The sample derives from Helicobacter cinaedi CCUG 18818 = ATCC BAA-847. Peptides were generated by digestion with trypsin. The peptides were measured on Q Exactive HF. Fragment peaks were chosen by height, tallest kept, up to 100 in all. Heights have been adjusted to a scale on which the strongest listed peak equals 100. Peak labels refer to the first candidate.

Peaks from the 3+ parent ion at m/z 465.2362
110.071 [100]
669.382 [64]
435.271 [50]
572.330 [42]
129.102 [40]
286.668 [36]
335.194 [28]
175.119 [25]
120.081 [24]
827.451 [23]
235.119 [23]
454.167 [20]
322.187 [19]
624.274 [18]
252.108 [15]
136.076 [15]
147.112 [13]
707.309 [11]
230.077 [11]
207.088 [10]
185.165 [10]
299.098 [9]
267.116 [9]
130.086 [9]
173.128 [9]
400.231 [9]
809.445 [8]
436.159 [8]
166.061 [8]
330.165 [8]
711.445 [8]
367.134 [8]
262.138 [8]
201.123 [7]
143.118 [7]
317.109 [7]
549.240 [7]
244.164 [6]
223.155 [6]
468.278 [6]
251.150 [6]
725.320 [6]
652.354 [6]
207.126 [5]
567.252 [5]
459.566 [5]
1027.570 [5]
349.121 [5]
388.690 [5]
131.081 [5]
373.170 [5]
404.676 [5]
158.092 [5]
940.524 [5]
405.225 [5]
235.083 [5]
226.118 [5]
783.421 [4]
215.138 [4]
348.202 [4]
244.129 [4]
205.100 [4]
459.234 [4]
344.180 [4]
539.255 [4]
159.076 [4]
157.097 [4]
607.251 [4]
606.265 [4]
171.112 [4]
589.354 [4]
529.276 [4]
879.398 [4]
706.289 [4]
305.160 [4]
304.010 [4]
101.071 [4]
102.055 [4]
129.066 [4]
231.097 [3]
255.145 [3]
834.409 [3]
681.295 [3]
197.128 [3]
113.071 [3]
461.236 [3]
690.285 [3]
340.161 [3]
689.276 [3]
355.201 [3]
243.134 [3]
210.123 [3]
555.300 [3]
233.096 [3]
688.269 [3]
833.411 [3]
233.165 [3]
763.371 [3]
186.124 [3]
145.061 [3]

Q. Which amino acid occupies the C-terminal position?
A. R = arginine.

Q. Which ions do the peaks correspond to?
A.
imm(H): 110.071
imm(F): 120.081
internal-GT-CO: 131.081
internal-LG-CO: 143.118
y1-NH3: 158.092
internal-GT: 159.076
internal-LG: 171.112
internal-SL-CO: 173.128
y1: 175.119
internal-SL: 201.123
internal-PH-CO: 207.126
internal-HI-CO: 223.155
internal-ND: 230.077
b2-NH3: 235.083
internal-PH: 235.119
internal-HI: 251.150
b2: 252.108
y4²⁺: 286.668
internal-NDS-H2O: 299.098
y2-NH3: 305.160
internal-NDS: 317.109
y2: 322.187
y5²⁺: 335.194
internal-PHI: 348.202
b3-H2O: 349.121
b3: 367.134
internal-DSLG: 373.170
y7-H2O²⁺: 405.225
y3: 435.271
b4-H2O: 436.159
b4: 454.167
p-H2O³⁺: 459.234
p-H2O³⁺ iso1: 459.566
a5: 539.255
b5-H2O: 549.240
y4-NH3: 555.300
b5: 567.252
y4: 572.330
b6-H2O: 606.265
b6-NH3: 607.251
b6: 624.274
y5-NH3: 652.354
y5: 669.382
b7-H2O: 707.309
b7: 725.320
y7-H2O: 809.445
y7: 827.451
y9: 1027.570

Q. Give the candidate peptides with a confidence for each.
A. HNDSLGTPHIFR
Estimated probability: 99%

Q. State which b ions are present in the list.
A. b2, b3, b4, b5, b6 and b7.

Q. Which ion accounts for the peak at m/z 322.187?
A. The ion y2 accounts for m/z 322.187: the last 2 residues (FR), charge 1+.

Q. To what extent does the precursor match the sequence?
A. The calculated m/z comes out at 465.2372, for an error of -2.2 ppm.

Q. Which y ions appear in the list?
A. y1, y2, y3, y4, y5, y7 and y9.